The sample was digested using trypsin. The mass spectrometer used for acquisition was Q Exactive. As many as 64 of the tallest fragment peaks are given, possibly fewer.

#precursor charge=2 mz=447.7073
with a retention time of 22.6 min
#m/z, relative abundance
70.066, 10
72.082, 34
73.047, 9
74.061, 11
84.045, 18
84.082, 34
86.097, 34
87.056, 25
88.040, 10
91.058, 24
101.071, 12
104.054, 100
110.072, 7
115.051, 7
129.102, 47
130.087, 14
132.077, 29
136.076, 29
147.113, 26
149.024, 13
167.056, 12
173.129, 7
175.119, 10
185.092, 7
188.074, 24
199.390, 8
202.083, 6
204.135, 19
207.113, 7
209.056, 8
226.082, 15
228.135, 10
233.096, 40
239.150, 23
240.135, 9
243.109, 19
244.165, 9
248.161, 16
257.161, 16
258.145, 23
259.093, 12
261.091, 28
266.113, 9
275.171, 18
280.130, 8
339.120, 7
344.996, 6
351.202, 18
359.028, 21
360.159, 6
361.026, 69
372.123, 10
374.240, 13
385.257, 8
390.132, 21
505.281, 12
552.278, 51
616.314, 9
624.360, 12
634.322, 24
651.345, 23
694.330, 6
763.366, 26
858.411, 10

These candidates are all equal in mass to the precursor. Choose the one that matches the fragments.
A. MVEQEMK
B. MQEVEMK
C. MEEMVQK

The answer is MEEMVQK, option C. Matches among the b and y ions: 3 for A, 2 for B and 8 for C.

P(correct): 99%
Annotation: y1 +K at 147.113; y2 +Q at 275.171; y3 +V at 374.240; y4 +M at 505.281; y5 +E at 634.322; y6 +E at 763.366; b2 +ME at 261.091; b3 +E at 390.132; y1-H2O at 129.102; y1-NH3 at 130.087; y2-H2O at 257.161; y2-NH3 at 258.145; y5-H2O at 616.314; b3-H2O at 372.123; a2 at 233.096; int EMV at 360.159; immonium V at 72.082; immonium E-H2O at 84.045; immonium K-NH3 at 84.082; immonium Q at 101.071; immonium M at 104.054